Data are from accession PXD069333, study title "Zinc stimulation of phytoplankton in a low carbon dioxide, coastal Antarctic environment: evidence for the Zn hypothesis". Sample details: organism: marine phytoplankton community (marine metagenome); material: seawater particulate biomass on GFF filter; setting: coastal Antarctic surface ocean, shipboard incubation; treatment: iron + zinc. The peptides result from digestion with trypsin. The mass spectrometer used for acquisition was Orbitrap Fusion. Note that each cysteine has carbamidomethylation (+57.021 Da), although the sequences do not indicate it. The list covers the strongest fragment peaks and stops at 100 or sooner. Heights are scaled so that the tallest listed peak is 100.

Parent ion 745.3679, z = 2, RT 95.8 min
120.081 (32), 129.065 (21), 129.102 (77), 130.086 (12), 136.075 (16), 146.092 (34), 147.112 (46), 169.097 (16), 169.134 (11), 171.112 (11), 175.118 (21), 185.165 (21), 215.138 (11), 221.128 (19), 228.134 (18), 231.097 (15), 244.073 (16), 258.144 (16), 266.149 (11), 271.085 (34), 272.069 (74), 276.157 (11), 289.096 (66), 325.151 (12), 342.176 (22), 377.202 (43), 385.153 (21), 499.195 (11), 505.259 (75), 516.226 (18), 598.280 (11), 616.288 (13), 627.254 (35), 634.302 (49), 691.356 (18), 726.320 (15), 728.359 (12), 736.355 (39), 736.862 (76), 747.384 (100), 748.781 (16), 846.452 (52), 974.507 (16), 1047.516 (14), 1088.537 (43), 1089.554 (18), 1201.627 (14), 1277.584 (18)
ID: none found